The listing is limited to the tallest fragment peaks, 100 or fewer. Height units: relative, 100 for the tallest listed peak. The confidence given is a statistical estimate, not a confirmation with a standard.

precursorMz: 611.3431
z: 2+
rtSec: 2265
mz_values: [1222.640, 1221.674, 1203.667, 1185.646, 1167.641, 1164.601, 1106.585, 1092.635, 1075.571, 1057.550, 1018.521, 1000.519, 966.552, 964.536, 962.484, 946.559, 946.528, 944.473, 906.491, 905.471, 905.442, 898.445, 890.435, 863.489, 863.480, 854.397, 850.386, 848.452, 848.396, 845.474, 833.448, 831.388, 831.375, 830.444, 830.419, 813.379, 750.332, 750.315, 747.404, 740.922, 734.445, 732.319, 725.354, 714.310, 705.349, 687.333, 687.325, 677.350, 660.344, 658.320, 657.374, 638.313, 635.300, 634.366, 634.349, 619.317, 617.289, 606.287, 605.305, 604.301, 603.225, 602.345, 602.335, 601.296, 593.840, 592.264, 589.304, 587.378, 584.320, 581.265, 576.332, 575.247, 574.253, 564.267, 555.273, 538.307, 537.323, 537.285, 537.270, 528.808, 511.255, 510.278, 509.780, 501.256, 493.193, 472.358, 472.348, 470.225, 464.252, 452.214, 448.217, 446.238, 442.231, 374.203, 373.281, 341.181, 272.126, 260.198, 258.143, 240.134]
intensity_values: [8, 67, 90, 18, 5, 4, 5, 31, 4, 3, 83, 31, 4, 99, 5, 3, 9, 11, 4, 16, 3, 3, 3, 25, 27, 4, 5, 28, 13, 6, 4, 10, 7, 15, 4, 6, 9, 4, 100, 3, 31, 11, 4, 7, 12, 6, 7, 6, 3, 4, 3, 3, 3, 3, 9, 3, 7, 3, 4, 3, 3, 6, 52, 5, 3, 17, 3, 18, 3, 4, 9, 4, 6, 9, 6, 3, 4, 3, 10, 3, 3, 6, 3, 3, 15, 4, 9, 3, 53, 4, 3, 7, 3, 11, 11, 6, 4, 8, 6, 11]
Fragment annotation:
y2 260.198
y3 373.281
y4 472.348
y5 587.378
y6 734.445
y7 863.489
y8 964.536
y9 1092.635
b2 258.143
b5 635.300
b6 750.332
b8 962.484
b9 1075.571
y7-H2O 845.474
y8-H2O 946.528
y9-NH3^2 538.307
b2-H2O 240.134
b3-H2O 341.181
b4-H2O 470.225
b5-H2O 617.289
b6-H2O 732.319
b7-H2O 831.388
b8-H2O 944.473
b9-H2O 1057.550
parent-H2O^2 602.335
parent 1221.674
int. TEFD 493.193
First choice: EKTEFDVILK (0.99)
Formula: C56H92N12O18; Theoretical neutral mass: 1220.6653 Da; Error: +5.2 ppm; Matched intensity: 38%; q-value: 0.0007; Protein match: Large ribosomal subunit protein bL12 (rplL, A0A3M7L5P5); Position in protein: 52-61; Taxon: Chryseobacterium nematophagum; Observed mass: 1220.672 Da; Cleavage: one end was not made by the enzyme

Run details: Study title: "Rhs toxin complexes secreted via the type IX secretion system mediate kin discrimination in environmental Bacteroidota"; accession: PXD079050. Sample organism: Chryseobacterium nematophagum. The sample: material: culture supernatant (secreted proteins); time: overnight culture; extract: TCA precipitation. The proteins were cleaved with trypsin. Run on timsTOF HT.